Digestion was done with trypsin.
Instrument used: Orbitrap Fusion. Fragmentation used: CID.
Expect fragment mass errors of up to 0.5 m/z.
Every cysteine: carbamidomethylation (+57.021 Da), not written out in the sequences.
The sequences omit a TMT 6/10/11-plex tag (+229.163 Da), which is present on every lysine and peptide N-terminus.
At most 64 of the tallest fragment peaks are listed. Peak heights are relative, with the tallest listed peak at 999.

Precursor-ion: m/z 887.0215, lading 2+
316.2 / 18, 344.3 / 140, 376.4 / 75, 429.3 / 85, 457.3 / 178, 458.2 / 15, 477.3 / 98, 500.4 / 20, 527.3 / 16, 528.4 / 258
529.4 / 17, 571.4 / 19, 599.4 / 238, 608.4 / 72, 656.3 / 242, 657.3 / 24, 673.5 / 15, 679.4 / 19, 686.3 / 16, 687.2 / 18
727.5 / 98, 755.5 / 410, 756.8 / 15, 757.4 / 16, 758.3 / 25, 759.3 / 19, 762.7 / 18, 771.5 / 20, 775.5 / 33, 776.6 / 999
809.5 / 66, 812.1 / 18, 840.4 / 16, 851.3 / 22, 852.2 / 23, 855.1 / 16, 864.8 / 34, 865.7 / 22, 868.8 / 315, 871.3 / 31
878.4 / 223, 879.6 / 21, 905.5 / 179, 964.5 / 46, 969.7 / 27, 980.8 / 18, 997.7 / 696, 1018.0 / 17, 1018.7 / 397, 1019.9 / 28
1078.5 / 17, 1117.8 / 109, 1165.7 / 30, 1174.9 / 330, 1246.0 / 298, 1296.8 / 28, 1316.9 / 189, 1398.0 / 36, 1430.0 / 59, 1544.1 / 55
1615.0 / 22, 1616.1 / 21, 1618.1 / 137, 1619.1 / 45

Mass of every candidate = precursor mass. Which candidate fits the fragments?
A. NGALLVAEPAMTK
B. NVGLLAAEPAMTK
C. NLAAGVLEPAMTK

Candidate C, NLAAGVLEPAMTK.

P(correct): 99%
Labelled peaks: 344.3 = b1 | 376.4 = y1 | 429.3 = a2 | 457.3 = b2 | 458.2 = b2 isotope | 477.3 = y2 | 528.4 = b3 | 529.4 = b3 isotope | 599.4 = b4 | 608.4 = y3 | 656.3 = b5 | 657.3 = b5 isotope | 727.5 = a6 | 755.5 = b6 | 776.6 = y5 | 868.8 = b7 | 878.4 = parent-H2O^2+ | 905.5 = y6 | 969.7 = a8 | 997.7 = b8 | 1018.7 = y7 | 1117.8 = y8 | 1165.7 = b10 | 1174.9 = y9 | 1246.0 = y10 | 1296.8 = b11 | 1316.9 = y11 | 1398.0 = b12 | 1430.0 = y12